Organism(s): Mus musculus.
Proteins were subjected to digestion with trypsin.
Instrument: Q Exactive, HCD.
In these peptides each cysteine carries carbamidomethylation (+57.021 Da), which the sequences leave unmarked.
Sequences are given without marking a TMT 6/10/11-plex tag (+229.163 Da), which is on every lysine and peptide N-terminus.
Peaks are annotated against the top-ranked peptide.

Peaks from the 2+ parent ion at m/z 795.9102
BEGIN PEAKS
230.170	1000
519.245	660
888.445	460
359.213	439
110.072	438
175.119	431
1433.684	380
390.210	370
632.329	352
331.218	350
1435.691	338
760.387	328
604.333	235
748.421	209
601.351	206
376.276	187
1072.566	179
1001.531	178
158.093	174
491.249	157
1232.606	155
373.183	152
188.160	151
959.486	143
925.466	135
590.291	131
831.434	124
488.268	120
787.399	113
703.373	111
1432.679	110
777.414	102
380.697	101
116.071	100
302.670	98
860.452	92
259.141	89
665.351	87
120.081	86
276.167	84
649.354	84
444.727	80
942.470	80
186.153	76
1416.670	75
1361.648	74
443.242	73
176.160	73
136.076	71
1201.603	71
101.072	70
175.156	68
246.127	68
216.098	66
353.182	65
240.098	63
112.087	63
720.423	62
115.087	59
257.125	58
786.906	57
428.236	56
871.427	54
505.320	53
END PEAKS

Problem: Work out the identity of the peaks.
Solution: 230.170 -> cleaved tag, 519.245 -> b2, 888.445 -> b5, 359.213 -> b1, 175.119 -> y1, 390.210 -> y3, 632.329 -> b3, 331.218 -> a1, 760.387 -> b4, 604.333 -> a3, 1072.566 -> b7, 1001.531 -> b6, 158.093 -> y1-17, 491.249 -> a2, 1232.606 -> y10, 373.183 -> y3-17, 959.486 -> y8, 590.291 -> y5, 831.434 -> y7, 787.399 -> precursor-17^2, 703.373 -> y6, 860.452 -> a5, 259.141 -> y2-17, 276.167 -> y2, 942.470 -> y8-17, 1201.603 -> b8, 101.072 -> Q immonium, 216.098 -> internal-NT, 112.087 -> R-17 immonium, 257.125 -> internal-QQ, 786.906 -> precursor-18^2, 871.427 -> b5-17

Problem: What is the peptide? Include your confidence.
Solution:
- ECIQQLAENTR (prob. 99%)

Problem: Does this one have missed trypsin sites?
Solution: It has none.

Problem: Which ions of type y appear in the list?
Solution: y1, y2, y3, y5, y6, y7, y8 and y10.

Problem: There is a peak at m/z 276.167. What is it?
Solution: The peak at m/z 276.167 is the ion y2, which here means the last 2 residues (TR), charge 1+.

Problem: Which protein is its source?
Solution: Serine palmitoyltransferase 2 (Sptlc2, P97363), residues 435 to 445 (shared; other genes: 1).